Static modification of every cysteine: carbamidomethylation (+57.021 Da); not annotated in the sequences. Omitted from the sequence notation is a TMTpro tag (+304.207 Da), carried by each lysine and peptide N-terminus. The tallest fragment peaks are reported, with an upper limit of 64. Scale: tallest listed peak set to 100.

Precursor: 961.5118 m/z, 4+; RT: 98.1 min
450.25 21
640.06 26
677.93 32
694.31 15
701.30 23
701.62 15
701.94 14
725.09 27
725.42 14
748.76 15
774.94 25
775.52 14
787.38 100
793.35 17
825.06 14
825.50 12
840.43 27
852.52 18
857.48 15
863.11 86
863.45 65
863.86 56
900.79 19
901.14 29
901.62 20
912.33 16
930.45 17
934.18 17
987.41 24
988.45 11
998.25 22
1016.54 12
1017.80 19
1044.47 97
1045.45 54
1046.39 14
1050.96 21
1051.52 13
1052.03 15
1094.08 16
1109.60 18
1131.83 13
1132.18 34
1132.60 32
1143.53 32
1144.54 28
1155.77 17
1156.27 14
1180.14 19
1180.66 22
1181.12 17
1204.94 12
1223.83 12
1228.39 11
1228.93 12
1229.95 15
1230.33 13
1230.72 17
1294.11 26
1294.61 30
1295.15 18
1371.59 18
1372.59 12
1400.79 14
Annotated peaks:
m/z 450.25: y(4)
m/z 694.31: y(6)
m/z 774.94: b(9)++
m/z 787.38: b(18)+++
m/z 793.35: y(7)
m/z 852.52: b(2)
m/z 863.45: b(20)+++
m/z 912.33: y(27)+++ or y(8)-H2O
m/z 930.45: y(8)
m/z 987.41: y(9)
m/z 988.45: y(9) isotope
m/z 1044.47: y(10)
m/z 1045.45: y(10) isotope
m/z 1051.52: b(15)++
m/z 1109.60: b(5)
m/z 1132.18: b(28)+++
m/z 1143.53: y(11)
m/z 1144.54: y(11) isotope
m/z 1180.14: b(18)++
m/z 1223.83: b(31)+++
m/z 1294.61: b(20)++
m/z 1371.59: y(13)
m/z 1372.59: y(13) isotope
Likeliest peptide: KDAADRPADVAAQIAAADLDLVGGHVEDAFGR (99%)
Calculated monoisotopic mass: 3842.0208 Da
Mass error: -0.7 ppm
Explained intensity: 45%
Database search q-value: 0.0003
Source protein: Thioredoxin domain-containing protein EC-YbbN (KY5_5545, A0A291QGI2)

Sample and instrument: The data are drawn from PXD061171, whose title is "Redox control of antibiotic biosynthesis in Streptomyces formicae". Sample: Streptomyces formicae. The sample: material: whole-cell biomass; medium: SFM agar; time: 5 days growth. Peptides were produced with trypsin as the protease. Instrument: Orbitrap Eclipse, CID. The fragment scans are low resolution (about ±0.5 m/z).